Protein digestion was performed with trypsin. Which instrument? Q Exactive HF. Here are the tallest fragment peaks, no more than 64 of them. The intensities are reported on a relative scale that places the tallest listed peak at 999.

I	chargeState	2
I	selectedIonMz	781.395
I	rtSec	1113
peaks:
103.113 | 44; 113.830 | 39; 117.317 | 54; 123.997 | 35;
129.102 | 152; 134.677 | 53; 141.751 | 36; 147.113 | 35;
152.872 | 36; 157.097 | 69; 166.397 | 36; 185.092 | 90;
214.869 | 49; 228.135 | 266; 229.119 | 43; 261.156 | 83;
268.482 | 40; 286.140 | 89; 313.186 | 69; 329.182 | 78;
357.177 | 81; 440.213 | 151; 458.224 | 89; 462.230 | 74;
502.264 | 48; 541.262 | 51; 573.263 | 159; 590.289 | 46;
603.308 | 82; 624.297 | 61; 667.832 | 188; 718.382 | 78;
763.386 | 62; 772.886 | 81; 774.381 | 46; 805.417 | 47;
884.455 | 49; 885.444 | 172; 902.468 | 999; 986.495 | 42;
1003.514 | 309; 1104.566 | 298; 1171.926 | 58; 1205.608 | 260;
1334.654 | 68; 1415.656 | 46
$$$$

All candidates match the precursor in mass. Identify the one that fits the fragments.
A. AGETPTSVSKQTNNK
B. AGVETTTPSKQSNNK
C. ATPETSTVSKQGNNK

Option B, AGVETTTPSKQSNNK.

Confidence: 99%
Assigned peaks: 147.113 y1 +K | 261.156 y2 +N | 462.230 y4 +SN | 590.289 y5 +Q | 718.382 y6 +K | 805.417 y7 +S | 902.468 y8 +P | 1003.514 y9 +T | 502.264 y9++ | 1104.566 y10 +T | 1205.608 y11 +T | 603.308 y11++ | 1334.654 y12 +E | 667.832 y12++ | 228.135 b3 +AGV | 357.177 b4 +E | 458.224 b5 +T | 129.102 y1-H2O | 573.263 y5-NH3 | 884.455 y8-H2O | 885.444 y8-NH3 | 986.495 y9-NH3 | 440.213 b5-H2O | 541.262 b6-H2O | 329.182 a4 | 772.886 prec-NH3++ | 157.097 internal-GV | 185.092 internal-PS | 229.119 internal-VE | 286.140 internal-GVE | 313.186 internal-PSK